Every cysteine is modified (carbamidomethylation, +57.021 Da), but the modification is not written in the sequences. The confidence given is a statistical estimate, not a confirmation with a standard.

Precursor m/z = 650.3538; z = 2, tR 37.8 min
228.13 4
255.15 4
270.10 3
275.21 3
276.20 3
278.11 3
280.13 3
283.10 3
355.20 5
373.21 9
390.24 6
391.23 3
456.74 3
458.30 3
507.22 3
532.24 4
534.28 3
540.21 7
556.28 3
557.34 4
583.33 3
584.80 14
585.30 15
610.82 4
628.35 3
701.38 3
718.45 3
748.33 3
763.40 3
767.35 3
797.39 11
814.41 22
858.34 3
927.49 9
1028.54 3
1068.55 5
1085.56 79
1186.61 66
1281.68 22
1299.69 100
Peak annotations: 275.21 y2 +KK, 390.24 y3 +D, 814.41 y6 +NYF, 927.49 y7 +L, 1028.54 y8 +T, 1085.56 y9 +G, 1186.61 y10 +T, 373.21 b4, 763.40 b7 +LNY, 797.39 y6-NH3, 1068.55 y9-NH3, 534.28 y9-H2O²⁺, 584.80 y10-H2O²⁺, 585.30 y10-NH3²⁺, 355.20 b4-H2O, 1299.69 p, 228.13 int. LN, 278.11 int. NY, 540.21 int. NYFD
Candidates, best first:
1. ITGTLNYFDKK | tentative
2. ITGTINYFDKK | tentative
The I/L forms fit the peaks equally well.
Measured neutral mass: 1298.693 Da

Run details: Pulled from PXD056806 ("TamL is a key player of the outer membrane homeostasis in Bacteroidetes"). The sample comes from Flavobacterium johnsoniae. The sample: medium: CYE medium. The protease here was trypsin. The experiment used timsTOF Pro as its mass spectrometer.